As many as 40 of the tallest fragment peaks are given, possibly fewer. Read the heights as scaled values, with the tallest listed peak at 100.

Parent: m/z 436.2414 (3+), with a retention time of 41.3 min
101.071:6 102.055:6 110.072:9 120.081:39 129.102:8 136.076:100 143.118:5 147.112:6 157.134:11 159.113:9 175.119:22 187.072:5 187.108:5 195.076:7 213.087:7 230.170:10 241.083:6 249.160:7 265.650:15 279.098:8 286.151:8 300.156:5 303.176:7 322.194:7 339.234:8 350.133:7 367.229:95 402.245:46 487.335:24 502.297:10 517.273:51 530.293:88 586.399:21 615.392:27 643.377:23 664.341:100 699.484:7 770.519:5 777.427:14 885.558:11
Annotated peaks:
- y1, 147.112
- y4, 487.335
- y5, 586.399
- y6, 699.484
- y7, 770.519
- y8, 885.558
- y1-H2O, 129.102
- b2-H2O, 241.083
- a1, 102.055
- internal-DAL, 300.156
- internal-YDA, 350.133
- Imm-Y, 136.076
Best hit: EEYDALVALRK (prob. 0.90)
Formula: C58H95N15O19; Error: +7.3 ppm; Intensity explained: 24%; Backbone bonds with an ion: 6 of 10; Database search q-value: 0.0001; Protein: Carboxylic ester hydrolase (SMACR_09230, A0A8S8ZHF1); Location: 543-553

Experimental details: Organism of origin: Sordaria macrospora. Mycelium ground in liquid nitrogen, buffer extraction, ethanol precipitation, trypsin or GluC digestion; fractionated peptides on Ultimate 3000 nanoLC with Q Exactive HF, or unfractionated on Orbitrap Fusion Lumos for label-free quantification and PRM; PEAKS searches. Conditions of this sample: strain: R19027 (wild type); genotype: wild type; genome: PRJNA391581; material: mycelium; time: 7 days; medium: BMM liquid medium; method: trypsin digestion, pH 8. Proteins were proteolysed with trypsin.